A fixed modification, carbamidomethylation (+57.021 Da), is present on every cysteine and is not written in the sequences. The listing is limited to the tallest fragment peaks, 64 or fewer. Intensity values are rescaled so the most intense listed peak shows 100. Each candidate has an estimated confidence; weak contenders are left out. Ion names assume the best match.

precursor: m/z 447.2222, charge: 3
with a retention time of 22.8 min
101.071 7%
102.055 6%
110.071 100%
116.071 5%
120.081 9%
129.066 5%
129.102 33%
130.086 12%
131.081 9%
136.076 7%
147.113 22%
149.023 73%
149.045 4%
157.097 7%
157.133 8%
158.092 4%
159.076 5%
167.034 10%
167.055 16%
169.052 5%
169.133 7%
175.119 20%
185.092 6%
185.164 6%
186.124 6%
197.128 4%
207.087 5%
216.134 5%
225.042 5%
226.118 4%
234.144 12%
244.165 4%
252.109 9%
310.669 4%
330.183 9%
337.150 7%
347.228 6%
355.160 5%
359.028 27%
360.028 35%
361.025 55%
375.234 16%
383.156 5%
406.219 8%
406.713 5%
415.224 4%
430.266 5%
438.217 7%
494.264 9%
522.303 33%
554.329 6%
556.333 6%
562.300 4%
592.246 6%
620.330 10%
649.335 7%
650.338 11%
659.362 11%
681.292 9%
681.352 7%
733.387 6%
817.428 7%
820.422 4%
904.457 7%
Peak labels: 110.07 = Imm-H; 120.08 = Imm-F; 158.09 = y1-NH3+; 175.12 = y1+; 252.11 = b2+; 330.18 = y5++; 375.23 = y3+; 522.30 = y4+; 592.25 = b6-H2O+; 659.36 = y5+; 681.29 = b7+; 817.43 = y7+; 904.46 = y8+
Top hit: HNSPSSAHFLSR (99%)
Formula: C57H86N20O18
Share of listed intensity explained: 31%
Bond coverage: 7 of 11
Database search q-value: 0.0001
Species: Sparus aurata
Precursor neutral mass: 1338.645 Da
Order not fixed by the main ion series: H1-N2, S3-P4, S6-A7, L10-S11

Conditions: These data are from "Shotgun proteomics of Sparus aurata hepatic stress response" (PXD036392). The sample originates from Sparus aurata. The protease used was trypsin. Measured on Q Exactive.